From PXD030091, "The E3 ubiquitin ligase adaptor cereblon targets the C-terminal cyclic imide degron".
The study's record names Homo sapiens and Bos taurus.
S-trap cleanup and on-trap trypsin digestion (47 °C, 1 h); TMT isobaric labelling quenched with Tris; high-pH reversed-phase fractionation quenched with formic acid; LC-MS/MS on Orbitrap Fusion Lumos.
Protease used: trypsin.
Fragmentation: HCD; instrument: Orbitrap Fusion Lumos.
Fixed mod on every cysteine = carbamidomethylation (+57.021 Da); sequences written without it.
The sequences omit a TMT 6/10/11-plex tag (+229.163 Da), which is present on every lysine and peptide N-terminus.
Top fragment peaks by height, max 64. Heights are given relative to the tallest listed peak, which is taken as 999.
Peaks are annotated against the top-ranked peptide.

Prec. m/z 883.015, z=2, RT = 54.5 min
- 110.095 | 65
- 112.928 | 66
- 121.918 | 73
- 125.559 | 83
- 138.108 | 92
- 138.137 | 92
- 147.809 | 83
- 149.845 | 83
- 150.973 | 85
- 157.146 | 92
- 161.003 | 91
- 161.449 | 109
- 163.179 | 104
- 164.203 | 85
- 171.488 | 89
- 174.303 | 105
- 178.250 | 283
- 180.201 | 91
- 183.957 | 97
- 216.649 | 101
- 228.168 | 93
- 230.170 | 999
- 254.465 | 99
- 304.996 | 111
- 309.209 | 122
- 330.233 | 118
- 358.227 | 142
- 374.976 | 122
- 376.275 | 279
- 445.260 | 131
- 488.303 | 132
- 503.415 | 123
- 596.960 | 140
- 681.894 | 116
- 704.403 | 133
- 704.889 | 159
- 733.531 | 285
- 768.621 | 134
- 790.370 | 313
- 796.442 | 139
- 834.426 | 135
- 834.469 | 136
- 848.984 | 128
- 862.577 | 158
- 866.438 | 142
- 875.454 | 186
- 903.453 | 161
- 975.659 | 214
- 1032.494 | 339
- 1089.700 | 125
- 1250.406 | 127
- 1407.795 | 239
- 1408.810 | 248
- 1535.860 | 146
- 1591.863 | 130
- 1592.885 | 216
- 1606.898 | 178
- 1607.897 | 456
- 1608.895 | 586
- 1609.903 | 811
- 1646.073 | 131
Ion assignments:
376.275	y1
733.531	y2
862.577	y3
975.659	y4
1089.700	y5
1407.795	y8
704.403	y8^2+
358.227	b1
445.260	b2
790.370	b5
903.453	b6
1032.494	b7
330.233	a1
488.303	a3
875.454	a6
230.170	whole tag
1408.810	y8 isotope
Assignment: QSACNLEKK - near certain
Elemental formula: C67[13C]12H136N17[15N]3O22S
Calculated monoisotopic mass: 1764.0172 Da
Share of listed intensity explained: 39%
Protein: Myosin-9 (MYH9, P35579)
Protein positions: 1434-1442
Taxon: Homo sapiens